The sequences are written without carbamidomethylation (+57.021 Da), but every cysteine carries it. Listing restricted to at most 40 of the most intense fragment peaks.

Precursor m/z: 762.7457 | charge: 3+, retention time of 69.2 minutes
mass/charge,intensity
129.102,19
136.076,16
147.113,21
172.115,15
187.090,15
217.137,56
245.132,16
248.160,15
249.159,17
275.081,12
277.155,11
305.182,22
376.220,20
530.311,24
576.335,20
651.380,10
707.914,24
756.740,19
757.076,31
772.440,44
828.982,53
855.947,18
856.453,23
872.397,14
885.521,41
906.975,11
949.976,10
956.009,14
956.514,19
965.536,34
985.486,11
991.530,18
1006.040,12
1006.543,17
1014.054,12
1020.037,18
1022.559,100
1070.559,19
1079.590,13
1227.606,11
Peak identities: none made
Match: no peptide assigned
Precursor neutral mass: 2285.215 Da

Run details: The sample analysed here came from Caenorhabditis elegans. The sample: treatment: BS3 cross-linking; dose: 0.5 mM BS3; extract: in-gel trypsin digest of cross-linked bands. enzyme=trypsin. The spectra were recorded on Orbitrap Ascend.